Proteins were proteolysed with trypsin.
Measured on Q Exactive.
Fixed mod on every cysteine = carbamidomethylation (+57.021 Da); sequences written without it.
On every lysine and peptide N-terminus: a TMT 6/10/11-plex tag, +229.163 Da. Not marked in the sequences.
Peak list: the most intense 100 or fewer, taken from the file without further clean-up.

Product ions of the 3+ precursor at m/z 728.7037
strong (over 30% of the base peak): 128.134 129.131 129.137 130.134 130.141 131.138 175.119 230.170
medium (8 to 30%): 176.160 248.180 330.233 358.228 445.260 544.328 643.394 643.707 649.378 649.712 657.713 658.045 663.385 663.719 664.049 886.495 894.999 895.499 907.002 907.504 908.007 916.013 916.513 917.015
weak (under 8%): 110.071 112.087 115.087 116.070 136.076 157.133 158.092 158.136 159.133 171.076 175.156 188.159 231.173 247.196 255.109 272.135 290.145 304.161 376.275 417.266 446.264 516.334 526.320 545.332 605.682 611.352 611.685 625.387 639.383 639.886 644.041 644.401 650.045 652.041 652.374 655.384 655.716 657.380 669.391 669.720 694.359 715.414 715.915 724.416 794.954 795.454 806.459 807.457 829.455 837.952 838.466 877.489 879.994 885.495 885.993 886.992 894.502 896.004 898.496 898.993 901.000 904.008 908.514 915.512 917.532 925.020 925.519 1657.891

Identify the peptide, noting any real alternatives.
{"QSVVYGGKS(ph)T(ph)IRDR": "almost certain"}

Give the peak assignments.
130.134: tag reporter | 129.137: tag reporter | 129.131: tag reporter | 130.141: tag reporter | 131.138: tag reporter | 128.134: tag reporter | 230.170: whole tag | 175.119: y1+ | 358.228: b1+ | 544.328: b3+ | 445.260: b2+ | 643.394: b4+ | 330.233: a1+ | 639.383: b8++ | 112.087: immonium R-NH3 | 516.334: a3+ | 136.076: immonium Y | 290.145: y2+ | 639.886: b8++ 13C | 806.459: b5+ | 545.332: b3+ 13C | 644.401: b4+ 13C | 807.457: b5+ 13C | 417.266: a2+ | 625.387: b4-H2O+ | 158.092: y1-NH3+ | 526.320: b3-H2O+ | 446.264: b2+ 13C | 231.173: whole tag 13C | 272.135: y2-H2O+

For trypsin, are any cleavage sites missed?
The count is 2, after K8 and R12.

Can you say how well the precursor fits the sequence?
The calculated value is m/z 728.7042, and the resulting error is -0.6 ppm.